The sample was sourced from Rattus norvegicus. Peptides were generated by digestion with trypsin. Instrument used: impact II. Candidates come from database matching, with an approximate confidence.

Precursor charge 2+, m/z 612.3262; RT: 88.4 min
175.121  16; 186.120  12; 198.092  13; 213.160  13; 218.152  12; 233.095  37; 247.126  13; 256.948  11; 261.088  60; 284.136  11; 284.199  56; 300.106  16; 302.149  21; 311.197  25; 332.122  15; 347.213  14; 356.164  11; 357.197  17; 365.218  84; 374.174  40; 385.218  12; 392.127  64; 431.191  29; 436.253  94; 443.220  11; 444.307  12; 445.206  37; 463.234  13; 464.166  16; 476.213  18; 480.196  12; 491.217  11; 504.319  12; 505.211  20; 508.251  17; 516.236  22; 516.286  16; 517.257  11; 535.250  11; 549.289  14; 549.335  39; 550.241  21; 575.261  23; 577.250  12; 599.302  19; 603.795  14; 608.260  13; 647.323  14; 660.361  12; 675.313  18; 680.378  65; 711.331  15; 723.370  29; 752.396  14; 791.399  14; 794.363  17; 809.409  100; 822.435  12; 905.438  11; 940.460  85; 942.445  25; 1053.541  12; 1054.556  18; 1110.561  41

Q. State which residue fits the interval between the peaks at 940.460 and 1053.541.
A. The interval measures 113.081 and matches leucine or isoleucine (L/I), residue mass 113.084.

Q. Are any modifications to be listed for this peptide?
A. Modifications to report: none.

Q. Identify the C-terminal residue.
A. K = lysine.

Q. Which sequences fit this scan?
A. LGLMEMIAFAK (99%)

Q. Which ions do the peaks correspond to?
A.
y2	218.152
b3	284.199
int. LME-H2O	356.164
y3	365.218
int. LME	374.174
int. MEM	392.127
int. GLME	431.191
y4	436.253
int. EMIA	445.206
int. MIAF	463.234
int. LMEM	505.211
y5	549.335
a6	647.323
b6	675.313
y6	680.378
y7-H2O	791.399
y7	809.409
y8	940.460
y9	1053.541
y10	1110.561

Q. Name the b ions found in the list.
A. b3 and b6.